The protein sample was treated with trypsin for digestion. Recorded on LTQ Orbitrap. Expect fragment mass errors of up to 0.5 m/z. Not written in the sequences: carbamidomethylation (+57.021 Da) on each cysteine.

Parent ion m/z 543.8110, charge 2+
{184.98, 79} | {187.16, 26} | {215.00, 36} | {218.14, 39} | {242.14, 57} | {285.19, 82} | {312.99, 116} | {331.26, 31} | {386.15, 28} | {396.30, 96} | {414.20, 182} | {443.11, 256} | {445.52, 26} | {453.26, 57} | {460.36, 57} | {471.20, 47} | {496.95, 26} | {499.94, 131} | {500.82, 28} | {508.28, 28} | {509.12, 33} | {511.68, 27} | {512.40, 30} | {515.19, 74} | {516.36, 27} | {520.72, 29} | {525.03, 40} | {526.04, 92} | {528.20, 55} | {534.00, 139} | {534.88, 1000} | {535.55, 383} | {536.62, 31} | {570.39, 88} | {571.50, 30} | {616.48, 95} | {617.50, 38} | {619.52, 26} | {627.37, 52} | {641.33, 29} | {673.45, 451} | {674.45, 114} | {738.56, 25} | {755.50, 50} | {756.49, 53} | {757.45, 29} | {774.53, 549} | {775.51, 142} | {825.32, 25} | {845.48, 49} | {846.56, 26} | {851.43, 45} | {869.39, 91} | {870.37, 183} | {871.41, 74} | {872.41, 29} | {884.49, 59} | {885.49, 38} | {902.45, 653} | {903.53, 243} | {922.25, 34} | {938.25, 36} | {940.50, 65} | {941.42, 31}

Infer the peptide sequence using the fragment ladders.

Given a precursor m/z of 543.8110 and a charge of 2+, the neutral mass equals 1085.607 Da.

In the y series, reading runs from the C-terminus and begins at water plus a proton (19.018):
y2 218.14: +199.12 = a mass that would fit A + K/Q
y3 331.26: +113.12 = L/I
y4 460.36: +129.10 = E
y ion 616.48: +156.12 = a mass that would fit R, or G + V
y ion 673.45: +56.97 = G
y ion 774.53: +101.08 = T
y ion 845.48: +70.95 = A
y ion 902.45: +56.97 = G
From the final y ion to the whole peptide (MH+): 184.16 = a mass that would fit A + L/I, or P + S

b series | from N-terminus | start H+ (1.007):
b2 184.98: +183.97 = a mass that would fit A + L/I, or P + S
b3 242.14: +57.16 = G
b4 312.99: +70.85 = A
b5 414.20: +101.21 = T
b6 471.20: +57.00 = G
b7 528.20: +57.00 = G
b8 627.37: +99.17 = V
b10 869.39: +242.02 = a mass that would fit E + L/I, or K/Q + N
b11 940.50: +71.11 = A
The gap from the last b ion to the whole peptide (MH+, less water) is 128.10, which corresponds to K/Q

So far the sequence reads [183.97]GATGGVELA(K/Q), with masses in place of the unread parts. Mass does not tell L from I, so L stands for either.

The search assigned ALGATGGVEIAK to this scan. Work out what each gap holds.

- AL: calculated 184.121, observed 183.97
Total: 1085.608 Da calculated, 1085.607 Da from the precursor.

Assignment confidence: 0.99
Fragment ions:
184.98 b2
218.14 y2
242.14 b3
285.19 a4
312.99 b4
331.26 y3
386.15 a5
396.30 b5-H2O
414.20 b5
453.26 b6-H2O
460.36 y4
471.20 b6
528.20 b7
534.88 parent-H2O 2+
616.48 y6
617.50 y6 M+1
627.37 b8
673.45 y7
674.45 y7 M+1
774.53 y8
775.51 y8 M+1
845.48 y9
846.56 y9 M+1
851.43 b10-H2O
869.39 b10
884.49 y10-H2O
902.45 y10
903.53 y10 M+1
940.50 b11
941.42 b11 M+1